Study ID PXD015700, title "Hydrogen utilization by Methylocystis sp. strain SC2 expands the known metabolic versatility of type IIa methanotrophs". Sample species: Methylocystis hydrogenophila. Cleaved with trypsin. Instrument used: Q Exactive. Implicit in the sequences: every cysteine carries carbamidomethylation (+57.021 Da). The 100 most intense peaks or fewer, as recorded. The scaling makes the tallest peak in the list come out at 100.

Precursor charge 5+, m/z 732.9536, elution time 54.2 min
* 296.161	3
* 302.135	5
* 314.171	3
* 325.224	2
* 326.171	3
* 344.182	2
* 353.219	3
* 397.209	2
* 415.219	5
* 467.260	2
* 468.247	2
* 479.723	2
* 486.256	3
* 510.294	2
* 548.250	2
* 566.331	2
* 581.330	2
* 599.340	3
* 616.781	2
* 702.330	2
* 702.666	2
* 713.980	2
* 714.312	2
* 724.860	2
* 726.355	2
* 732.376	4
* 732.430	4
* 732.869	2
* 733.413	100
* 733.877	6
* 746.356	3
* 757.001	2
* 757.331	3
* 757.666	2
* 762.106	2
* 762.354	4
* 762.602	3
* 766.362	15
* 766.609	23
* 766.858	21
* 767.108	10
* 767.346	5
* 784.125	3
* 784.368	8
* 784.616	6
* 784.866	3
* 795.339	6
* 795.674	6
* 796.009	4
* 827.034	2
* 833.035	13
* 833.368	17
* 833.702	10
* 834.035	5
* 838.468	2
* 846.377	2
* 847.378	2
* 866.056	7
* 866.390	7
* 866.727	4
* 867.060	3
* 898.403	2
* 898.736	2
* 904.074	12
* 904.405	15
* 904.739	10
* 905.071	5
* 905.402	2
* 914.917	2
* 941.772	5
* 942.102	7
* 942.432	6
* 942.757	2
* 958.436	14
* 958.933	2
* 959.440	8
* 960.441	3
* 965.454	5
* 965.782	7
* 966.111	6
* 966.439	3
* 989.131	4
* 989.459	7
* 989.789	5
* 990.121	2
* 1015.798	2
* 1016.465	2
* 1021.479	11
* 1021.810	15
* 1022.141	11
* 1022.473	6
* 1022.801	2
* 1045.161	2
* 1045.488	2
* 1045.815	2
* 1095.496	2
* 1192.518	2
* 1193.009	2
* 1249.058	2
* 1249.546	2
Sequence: LTQ[+0.9840]ALAPAALNVIDESHSHAGHGHHHPDGETHFR [0.95]
Mods: deamidation on Q3
Elemental formula: C158H234N52O50
Calculated mass: 3659.7366 Da
Share of listed intensity explained: 56%
Bond coverage: 19 of 33
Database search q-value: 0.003
Residues whose order the peaks leave open: L1-Q3, S16-S18, A20-H24, P27-D28, G29-R34
Ions assigned: 746.356 (y6) | 958.436 (y8 +PD) | 479.723 (y8^2) | 1095.496 (y9 +H) | 548.250 (y9^2) | 616.781 (y10^2 +H) | 846.377 (y15^2) | 914.917 (y16^2 +H) | 713.980 (y19^3 +SHS) | 757.001 (y20^3 +E) | 1192.518 (y21^2 +D) | 795.339 (y21^3) | 1249.058 (y22^2 +I) | 833.035 (y22^3) | 866.056 (y23^3 +V) | 904.074 (y24^3 +N) | 941.772 (y25^3 +L) | 965.454 (y26^3 +A) | 989.131 (y27^3 +A) | 1021.479 (y28^3 +P) | 1045.161 (y29^3 +A) | 344.182 (b3 +LTQ[+0.9840]) | 415.219 (b4 +A) | 599.340 (b6 +LA) | 838.468 (b9 +PAA) | 326.171 (b3-H2O) | 397.209 (b4-H2O) | 510.294 (b5-H2O) | 581.330 (b6-H2O) | 302.135 (int(TQ[+0.9840]A)) | 314.171 (int(Q[+0.9840]AL)) | 353.219 (int(ALAP)) | 467.260 (int(PAALN)) | 566.331 (int(PAALNV)) | 714.312 (y19^3+i) | 757.331 (y20^3+i) | 757.666 (y20^3+2i) | 795.674 (y21^3+i) | 796.009 (y21^3+2i) | 833.368 (y22^3+i) | 833.702 (y22^3+2i) | 834.035 (y22^3+3i) | 866.390 (y23^3+i) | 866.727 (y23^3+2i) | 867.060 (y23^3+3i) | 904.405 (y24^3+i) | 904.739 (y24^3+2i) | 905.071 (y24^3+3i) | 942.102 (y25^3+i) | 942.432 (y25^3+2i) | 959.440 (y8+i) | 960.441 (y8+2i) | 965.782 (y26^3+i) | 966.111 (y26^3+2i) | 966.439 (y26^3+3i) | 989.459 (y27^3+i) | 989.789 (y27^3+2i) | 990.121 (y27^3+3i) | 1021.810 (y28^3+i) | 1022.141 (y28^3+2i) | 1022.473 (y28^3+3i) | 1045.488 (y29^3+i) | 1045.815 (y29^3+2i) | 1193.009 (y21^2+i)